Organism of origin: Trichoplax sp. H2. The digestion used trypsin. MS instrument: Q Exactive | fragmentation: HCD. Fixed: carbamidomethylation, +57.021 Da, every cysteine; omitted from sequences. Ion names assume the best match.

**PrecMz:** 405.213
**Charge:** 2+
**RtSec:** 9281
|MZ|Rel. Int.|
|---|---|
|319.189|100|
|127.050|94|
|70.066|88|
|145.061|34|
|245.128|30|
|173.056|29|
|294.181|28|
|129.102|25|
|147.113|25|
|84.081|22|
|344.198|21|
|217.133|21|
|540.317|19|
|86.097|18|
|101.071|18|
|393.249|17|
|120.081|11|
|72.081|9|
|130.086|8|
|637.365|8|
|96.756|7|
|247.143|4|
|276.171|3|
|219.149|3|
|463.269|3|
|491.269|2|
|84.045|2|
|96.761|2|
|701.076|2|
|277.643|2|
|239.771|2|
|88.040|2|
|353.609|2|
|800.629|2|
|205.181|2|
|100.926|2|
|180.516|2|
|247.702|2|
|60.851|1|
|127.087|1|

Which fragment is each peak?
y5++	319.189
P immonium	70.066
a2+	145.061
int. PF	245.128
b2+	173.056
y2+	294.181
y1-H2O+	129.102
y1+	147.113
K-NH3 immonium	84.081
int. PFV	344.198
int. PF-CO	217.133
y4+	540.317
y3+	393.249
F immonium	120.081
V immonium	72.081
y1-NH3+	130.086
y5+	637.365
int. FV	247.143
y2-H2O+	276.171
int. FV-CO	219.149
D immonium	88.040

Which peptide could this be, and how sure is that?
- GDPFVFK (secure, 99%)

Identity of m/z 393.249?
That's y3+ at m/z 393.249, in other words the last 3 residues (VFK), charge 1+.

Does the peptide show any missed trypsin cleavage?
None were missed.